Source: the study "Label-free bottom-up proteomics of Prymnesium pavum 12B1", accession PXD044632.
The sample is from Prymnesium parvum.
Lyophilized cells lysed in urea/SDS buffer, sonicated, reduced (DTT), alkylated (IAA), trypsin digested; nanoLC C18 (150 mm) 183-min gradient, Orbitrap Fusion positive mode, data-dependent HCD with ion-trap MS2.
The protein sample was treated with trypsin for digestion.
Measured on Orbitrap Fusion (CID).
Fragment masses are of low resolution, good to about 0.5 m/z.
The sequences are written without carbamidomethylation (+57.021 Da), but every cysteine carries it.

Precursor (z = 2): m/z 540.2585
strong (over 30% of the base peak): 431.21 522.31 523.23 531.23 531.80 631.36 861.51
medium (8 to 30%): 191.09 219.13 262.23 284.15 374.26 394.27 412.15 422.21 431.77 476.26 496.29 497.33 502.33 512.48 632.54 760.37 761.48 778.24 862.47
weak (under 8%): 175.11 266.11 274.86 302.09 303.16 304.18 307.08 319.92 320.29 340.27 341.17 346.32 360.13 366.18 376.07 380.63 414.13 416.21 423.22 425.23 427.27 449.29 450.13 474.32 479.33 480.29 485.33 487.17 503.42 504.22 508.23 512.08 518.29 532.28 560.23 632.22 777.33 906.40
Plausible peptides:
1) SMTEEQAKR (high, 99%)
Mods: none
Theoretical neutral mass: 1078.5077 Da
Precursor error: -4.9 ppm
Bonds covered: 7 of 8
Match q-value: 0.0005
Protein match: Uncharacterized protein (AB1Y20_006773, A0AB34IZA0)
Protein's organism: Prymnesium parvum
Marked peaks: 175.11 y1, 191.09 a2, 219.13 b2, 302.09 b3-18, 374.26 y3, 422.21 y7-18(2+), 431.21 y7(2+) or b4-18, 449.29 b4, 485.33 y4-17, 502.33 y4, 503.42 y4 isotope, 531.23 precursor-18(2+), 560.23 b5-18, 631.36 y5, 632.22 y5 isotope, 760.37 y6, 761.48 y6 isotope, 777.33 b7, 861.51 y7, 862.47 y7 isotope